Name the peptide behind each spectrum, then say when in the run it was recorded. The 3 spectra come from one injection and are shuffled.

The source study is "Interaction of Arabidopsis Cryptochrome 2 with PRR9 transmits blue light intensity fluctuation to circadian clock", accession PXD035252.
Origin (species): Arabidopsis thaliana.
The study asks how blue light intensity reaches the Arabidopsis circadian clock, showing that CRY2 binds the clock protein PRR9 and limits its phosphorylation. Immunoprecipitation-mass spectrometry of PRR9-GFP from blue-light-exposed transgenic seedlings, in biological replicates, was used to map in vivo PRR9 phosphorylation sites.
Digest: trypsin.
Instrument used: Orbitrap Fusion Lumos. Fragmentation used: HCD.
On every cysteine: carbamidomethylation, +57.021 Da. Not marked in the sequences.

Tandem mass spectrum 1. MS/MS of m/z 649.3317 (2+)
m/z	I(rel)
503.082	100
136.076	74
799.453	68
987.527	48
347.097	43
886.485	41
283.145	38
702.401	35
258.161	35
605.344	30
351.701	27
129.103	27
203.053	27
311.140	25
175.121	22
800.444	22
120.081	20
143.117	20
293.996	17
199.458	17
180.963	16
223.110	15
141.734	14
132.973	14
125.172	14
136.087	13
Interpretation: YFTSPPPVYAR
Probability: 99%
Close rivals: none found
Ions assigned: 120.081 imm(F), 136.076 imm(Y), 175.121 y1+, 283.145 a2+, 311.140 b2+, 351.701 y6++, 605.344 y5+, 702.401 y6+, 799.453 y7+, 886.485 y8+, 987.527 y9+
Recorded at 61.7 min

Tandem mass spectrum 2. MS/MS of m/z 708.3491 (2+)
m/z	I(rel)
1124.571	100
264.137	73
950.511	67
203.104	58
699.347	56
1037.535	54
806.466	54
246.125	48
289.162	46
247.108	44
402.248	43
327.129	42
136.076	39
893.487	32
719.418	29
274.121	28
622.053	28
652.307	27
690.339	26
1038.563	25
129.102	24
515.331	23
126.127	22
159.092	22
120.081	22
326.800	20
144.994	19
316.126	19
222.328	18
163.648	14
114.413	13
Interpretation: QYSSGSSGFIIGGR
Probability: 99%
Close rivals: none found
Ions assigned: 120.081 imm(F), 136.076 imm(Y), 264.137 a2+, 274.121 b2-H2O+, 289.162 y3+, 402.248 y4+, 515.331 y5+, 699.347 precursor-H2O++, 719.418 y7+, 806.466 y8+, 893.487 y9+, 950.511 y10+, 1037.535 y11+, 1124.571 y12+
Recorded at 62.6 min

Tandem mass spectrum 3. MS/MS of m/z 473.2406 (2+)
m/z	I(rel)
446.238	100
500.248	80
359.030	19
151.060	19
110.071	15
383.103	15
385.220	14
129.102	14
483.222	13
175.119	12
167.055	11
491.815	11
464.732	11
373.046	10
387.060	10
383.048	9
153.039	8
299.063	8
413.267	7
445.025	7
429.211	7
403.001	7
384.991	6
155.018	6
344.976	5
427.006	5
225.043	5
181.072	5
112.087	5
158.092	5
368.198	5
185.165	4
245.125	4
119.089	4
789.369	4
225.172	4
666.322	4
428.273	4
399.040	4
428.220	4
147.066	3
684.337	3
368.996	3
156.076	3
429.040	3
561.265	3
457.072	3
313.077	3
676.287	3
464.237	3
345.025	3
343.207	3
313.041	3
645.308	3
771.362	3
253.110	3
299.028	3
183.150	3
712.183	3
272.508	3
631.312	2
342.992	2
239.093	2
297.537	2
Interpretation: RLDDPSSR
Probability: 99%
Close rivals: none found
Ions assigned: 112.087 imm(R-NH3), 158.092 y1-NH3+, 175.119 y1+, 245.125 y2-NH3+, 368.198 b3-NH3+, 385.220 b3+, 428.220 y4-H2O+, 429.211 y4-NH3+, 446.238 y4+, 464.237 precursor-H2O++, 464.732 precursor-NH3++, 483.222 b4-NH3+, 500.248 b4+, 561.265 y5+, 666.322 b6-H2O+, 676.287 y6+, 684.337 b6+, 771.362 b7+, 789.369 y7+
Recorded at 11.6 min